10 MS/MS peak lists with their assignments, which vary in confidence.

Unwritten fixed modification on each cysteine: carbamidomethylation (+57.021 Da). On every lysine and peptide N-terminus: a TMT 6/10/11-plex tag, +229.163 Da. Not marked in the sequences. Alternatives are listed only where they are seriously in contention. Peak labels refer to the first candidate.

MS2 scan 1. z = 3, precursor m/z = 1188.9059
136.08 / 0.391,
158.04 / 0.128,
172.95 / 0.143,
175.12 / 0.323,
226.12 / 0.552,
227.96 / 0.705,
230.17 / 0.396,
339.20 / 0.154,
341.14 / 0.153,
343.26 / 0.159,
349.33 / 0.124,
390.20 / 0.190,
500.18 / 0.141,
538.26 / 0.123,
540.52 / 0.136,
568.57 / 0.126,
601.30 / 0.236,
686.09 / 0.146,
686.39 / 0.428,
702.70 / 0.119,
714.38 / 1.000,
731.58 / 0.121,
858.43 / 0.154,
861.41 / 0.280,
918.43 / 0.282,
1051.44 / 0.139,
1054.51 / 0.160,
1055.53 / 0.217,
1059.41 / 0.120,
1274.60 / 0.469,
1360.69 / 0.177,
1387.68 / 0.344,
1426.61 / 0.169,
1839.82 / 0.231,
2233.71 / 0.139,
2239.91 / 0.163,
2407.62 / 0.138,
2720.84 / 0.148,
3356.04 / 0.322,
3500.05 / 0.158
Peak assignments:
mz,ion
714.38,b_5
226.12,internal-PQ
1274.60,b_11
686.39,a_5
230.17,intact tag
136.08,immonium Y
1387.68,b_12
175.12,y_1
918.43,y_8
861.41,y_7
601.30,b_4
390.20,b_1
1426.61,y_12
1054.51,b_9
339.20,internal-LPQ
341.14,internal-PGGE
538.26,y_4
Candidate sequences:
1. CGPGLPGGEYGLPQIGANGLSEEYGPPEAYER isolated at M+1, more likely than not
2. CGPGLPGGEYGLPQIGAN[Deamidated]GLSEEYGPPEAYER, less likely
Either deamidation, or the instrument picked a heavier isotope.

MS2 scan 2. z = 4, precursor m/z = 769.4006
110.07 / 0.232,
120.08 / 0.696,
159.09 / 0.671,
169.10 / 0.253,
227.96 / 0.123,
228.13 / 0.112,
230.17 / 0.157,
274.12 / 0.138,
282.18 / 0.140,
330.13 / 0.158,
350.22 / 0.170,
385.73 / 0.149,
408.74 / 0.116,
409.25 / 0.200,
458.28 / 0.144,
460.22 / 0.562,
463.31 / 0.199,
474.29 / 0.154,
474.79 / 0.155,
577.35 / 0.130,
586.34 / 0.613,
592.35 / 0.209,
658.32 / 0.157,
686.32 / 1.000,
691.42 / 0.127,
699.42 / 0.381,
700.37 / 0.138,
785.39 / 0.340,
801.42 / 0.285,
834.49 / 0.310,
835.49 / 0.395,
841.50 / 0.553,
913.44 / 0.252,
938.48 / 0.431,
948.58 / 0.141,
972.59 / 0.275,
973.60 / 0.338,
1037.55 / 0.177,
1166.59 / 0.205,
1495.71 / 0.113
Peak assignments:
mz,ion
586.34,b_3
841.50,b_6
699.42,b_4
110.07,immonium H
230.17,intact tag
458.28,b_2
Candidate sequences:
1. VEQIAAIAQELNTLEYHDCVSVNAR isolated at M+2, about even

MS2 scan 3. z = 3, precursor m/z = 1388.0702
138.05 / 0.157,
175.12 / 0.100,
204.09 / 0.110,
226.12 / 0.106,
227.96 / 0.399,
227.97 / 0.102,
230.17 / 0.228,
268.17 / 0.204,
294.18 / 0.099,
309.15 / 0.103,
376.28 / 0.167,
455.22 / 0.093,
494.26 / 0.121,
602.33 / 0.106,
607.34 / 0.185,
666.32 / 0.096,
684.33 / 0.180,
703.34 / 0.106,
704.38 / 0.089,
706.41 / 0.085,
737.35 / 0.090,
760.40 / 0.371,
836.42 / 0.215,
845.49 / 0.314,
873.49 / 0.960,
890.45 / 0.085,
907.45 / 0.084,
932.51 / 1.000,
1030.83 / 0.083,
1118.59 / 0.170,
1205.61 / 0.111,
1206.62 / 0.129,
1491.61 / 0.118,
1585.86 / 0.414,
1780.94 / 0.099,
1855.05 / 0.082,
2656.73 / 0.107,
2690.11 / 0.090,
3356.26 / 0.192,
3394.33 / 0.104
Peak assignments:
mz,ion
932.51,y_6
873.49,b_7
1585.86,y_12
760.40,b_6
845.49,a_7
230.17,intact tag
268.17,internal-GLP
607.34,y_3
1118.59,y_7
376.28,y_1
1206.62,y_8 isotope
494.26,internal-PPVAE
1205.61,y_8
226.12,internal-PAG
602.33,b_4
294.18,internal-PPV
455.22,internal-PAGTQ
706.41,y_4
Candidate sequences:
1. DSGLTGLPPVAEADGVAPAGTQTQIPGLLSWPEVCAK isolated at M+1, highly likely

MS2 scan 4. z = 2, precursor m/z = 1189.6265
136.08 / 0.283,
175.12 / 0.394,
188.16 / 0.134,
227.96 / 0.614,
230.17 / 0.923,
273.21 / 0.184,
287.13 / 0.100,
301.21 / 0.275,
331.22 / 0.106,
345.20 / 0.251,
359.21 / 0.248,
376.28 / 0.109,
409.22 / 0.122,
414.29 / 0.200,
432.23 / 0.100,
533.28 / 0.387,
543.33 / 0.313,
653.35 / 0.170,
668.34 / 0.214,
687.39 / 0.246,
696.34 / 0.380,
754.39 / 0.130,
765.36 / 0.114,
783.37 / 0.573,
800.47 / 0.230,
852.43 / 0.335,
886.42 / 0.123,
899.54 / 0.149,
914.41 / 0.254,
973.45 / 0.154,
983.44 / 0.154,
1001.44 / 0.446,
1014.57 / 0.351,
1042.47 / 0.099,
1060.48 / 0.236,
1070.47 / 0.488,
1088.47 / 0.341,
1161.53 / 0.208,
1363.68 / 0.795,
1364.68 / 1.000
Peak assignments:
mz,ion
1364.68,y_13 isotope
230.17,intact tag
1363.68,y_13
175.12,y_1
1014.57,b_8
543.33,b_3
136.08,immonium Y
301.21,b_1
687.39,b_5
800.47,b_6
414.29,b_2
273.21,a_1
899.54,b_7
409.22,y_3
Candidate sequences:
1. AIESGLVDPLAGGETTVEAYR isolated at M+1, highly likely

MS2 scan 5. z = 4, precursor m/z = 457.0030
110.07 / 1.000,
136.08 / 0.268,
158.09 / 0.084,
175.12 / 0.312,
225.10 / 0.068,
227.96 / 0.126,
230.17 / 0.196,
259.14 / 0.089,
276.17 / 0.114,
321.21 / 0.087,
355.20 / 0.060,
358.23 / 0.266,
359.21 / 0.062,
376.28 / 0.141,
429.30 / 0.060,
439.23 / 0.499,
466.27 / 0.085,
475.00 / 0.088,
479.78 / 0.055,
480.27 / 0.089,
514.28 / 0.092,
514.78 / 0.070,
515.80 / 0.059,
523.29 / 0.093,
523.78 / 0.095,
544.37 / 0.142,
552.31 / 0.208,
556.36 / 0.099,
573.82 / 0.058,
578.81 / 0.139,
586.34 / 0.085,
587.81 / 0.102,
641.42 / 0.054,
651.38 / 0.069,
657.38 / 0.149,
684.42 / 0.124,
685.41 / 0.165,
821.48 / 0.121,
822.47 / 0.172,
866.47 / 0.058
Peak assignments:
mz,ion
110.07,immonium H
439.23,y_3
175.12,y_1
136.08,immonium Y
358.23,b_1
552.31,y_4
230.17,intact tag
822.47,b_5
685.41,b_4
578.81,b_8-H2O++
276.17,y_2
587.81,b_8++
556.36,b_3
523.78,b_7++
480.27,b_6++
259.14,y_2-NH3
158.09,y_1-NH3
514.78,b_7-H2O++
651.38,y_5
225.10,internal-HS
429.30,a_2
866.47,y_7
Candidate sequences:
1. QVVQ[Deamidated]HHSQVIYTR, highly likely

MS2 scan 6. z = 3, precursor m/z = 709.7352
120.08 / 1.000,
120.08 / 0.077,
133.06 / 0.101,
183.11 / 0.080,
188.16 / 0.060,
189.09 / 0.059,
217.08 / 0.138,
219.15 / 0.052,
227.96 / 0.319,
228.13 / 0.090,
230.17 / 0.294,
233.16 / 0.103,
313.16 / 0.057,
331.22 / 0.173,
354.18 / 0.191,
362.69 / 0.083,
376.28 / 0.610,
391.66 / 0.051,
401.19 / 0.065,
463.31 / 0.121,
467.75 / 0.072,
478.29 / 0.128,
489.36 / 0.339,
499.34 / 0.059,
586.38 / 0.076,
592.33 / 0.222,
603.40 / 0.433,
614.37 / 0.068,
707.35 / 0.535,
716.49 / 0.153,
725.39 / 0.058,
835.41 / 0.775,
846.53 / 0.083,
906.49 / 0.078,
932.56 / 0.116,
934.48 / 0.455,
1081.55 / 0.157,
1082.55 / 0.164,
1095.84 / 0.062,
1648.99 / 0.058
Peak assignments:
mz,ion
120.08,immonium F
835.41,b_5
376.28,y_1
707.35,b_4
934.48,b_6
603.40,y_3
489.36,y_2
230.17,intact tag
592.33,b_3
331.22,b_1
1082.55,b_7 isotope
1081.55,b_7
716.49,y_4
217.08,internal-SE
478.29,b_2
932.56,y_6
228.13,internal-QV
906.49,a_6
586.38,y_3-NH3
189.09,internal-SE-CO
Candidate sequences:
1. TFNDQVFLSELNLK isolated at M+1, almost certain

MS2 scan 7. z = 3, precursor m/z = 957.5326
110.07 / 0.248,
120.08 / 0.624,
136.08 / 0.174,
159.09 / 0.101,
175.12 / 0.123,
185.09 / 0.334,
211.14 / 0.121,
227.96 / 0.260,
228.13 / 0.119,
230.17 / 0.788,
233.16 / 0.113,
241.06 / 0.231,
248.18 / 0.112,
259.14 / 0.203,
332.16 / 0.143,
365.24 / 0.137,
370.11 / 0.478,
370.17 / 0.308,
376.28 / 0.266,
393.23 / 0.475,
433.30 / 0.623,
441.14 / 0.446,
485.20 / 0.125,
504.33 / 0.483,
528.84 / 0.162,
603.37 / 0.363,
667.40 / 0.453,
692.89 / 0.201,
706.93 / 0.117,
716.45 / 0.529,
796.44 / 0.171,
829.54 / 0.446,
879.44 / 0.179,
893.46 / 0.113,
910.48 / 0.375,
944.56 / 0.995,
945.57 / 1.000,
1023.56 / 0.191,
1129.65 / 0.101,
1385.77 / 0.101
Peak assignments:
mz,ion
945.57,b_6 isotope
944.56,b_6
230.17,intact tag
120.08,immonium F
433.30,y_2
716.45,b_4
504.33,y_3
393.23,b_1
667.40,y_4
829.54,b_5
910.48,y_6
603.37,b_3
185.09,internal-PS
370.17,internal-PSGQ
376.28,y_1
692.89,y_10++
1023.56,y_7
136.08,immonium Y
796.44,y_5
365.24,a_1
211.14,internal-PL
228.13,internal-LN
893.46,y_6-NH3
Candidate sequences:
1. YPLIIDPSGQATTFLLNEYAGK isolated at M+1, almost certain

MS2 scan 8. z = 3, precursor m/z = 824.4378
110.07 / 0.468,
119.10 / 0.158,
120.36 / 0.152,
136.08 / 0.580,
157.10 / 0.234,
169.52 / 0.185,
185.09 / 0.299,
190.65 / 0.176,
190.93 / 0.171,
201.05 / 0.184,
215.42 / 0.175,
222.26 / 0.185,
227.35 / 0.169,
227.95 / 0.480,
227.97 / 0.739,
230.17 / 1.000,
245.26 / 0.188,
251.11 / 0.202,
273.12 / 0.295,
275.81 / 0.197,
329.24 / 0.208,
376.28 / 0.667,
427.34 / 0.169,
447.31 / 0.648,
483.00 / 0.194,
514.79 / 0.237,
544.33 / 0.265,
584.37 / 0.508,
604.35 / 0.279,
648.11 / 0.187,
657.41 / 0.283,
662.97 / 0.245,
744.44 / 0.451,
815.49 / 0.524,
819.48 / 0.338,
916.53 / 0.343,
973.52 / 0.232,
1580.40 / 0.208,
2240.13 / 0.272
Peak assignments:
mz,ion
230.17,intact tag
376.28,y_1
447.31,y_2
136.08,immonium Y
815.49,b_6
584.37,y_3
110.07,immonium H
744.44,b_5
916.53,b_7
657.41,b_4
544.33,b_3
329.24,b_1
Candidate sequences:
1. VTNLSATETTAYQNYHAK isolated at M+1, almost certain

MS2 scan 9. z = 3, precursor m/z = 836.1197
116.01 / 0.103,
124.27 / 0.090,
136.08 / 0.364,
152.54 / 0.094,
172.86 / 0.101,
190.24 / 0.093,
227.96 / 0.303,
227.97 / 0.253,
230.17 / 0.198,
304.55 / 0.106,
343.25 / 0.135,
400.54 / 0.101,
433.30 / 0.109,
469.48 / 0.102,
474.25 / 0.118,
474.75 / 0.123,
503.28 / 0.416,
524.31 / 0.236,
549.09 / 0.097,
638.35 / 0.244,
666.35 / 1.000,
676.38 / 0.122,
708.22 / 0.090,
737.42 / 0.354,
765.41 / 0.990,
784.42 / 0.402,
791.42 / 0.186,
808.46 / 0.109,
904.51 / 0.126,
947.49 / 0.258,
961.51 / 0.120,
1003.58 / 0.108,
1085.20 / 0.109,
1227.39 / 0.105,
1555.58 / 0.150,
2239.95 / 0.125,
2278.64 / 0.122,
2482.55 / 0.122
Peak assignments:
mz,ion
784.42,b_4
136.08,immonium Y
947.49,b_5
524.31,b_2
230.17,intact tag
791.42,y_5
676.38,y_4
961.51,y_7
433.30,y_2
Candidate sequences:
1. FFPYYVSNILAGIDNEGK isolated at M+1, highly likely

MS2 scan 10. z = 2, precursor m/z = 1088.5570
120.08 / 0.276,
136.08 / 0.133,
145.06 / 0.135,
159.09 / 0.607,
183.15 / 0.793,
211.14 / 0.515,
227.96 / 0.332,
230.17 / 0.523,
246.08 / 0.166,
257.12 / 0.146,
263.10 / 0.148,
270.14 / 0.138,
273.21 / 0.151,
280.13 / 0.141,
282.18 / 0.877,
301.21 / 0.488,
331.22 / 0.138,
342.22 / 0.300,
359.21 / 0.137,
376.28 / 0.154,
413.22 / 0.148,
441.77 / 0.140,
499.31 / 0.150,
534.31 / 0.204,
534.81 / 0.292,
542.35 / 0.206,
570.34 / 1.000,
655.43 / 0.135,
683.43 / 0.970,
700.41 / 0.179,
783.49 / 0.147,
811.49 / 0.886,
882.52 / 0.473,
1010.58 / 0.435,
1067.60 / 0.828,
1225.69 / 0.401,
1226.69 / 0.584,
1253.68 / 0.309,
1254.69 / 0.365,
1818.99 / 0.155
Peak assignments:
mz,ion
570.34,b_4
683.43,b_5
811.49,b_6
282.18,internal-PIA
1067.60,b_9
183.15,internal-PI-CO
159.09,immonium W
1226.69,a_10 isotope
230.17,intact tag
211.14,internal-PI
301.21,b_1
882.52,b_7
1010.58,b_8
1225.69,a_10
1254.69,b_10 isotope
1253.68,b_10
120.08,immonium F
542.35,a_4
273.21,a_1
499.31,b_3
263.10,y_2-NH3
413.22,internal-PIAM
783.49,a_6
257.12,internal-AQG
280.13,y_2
270.14,internal-PTA
145.06,internal-SG
655.43,a_5
Candidate sequences:
1. APTAIQAQGWPIAMSGSNF, almost certain

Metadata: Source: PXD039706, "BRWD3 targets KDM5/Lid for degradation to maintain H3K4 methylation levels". The sample was sourced from Drosophila melanogaster. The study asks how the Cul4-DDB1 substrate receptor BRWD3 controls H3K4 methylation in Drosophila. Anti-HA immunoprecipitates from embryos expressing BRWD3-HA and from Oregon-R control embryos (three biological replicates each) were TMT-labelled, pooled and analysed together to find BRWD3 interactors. 18-24 h embryos lysed in NP40 buffer; anti-HA magnetic bead IP; methanol/chloroform precipitation, trypsin digestion, TMT10plex labelling, pooled; MudPIT (C18/SCX) nanoLC-MS/MS with data-dependent HCD on Orbitrap. Protease for the digest: trypsin. Measured on Orbitrap Fusion (HCD).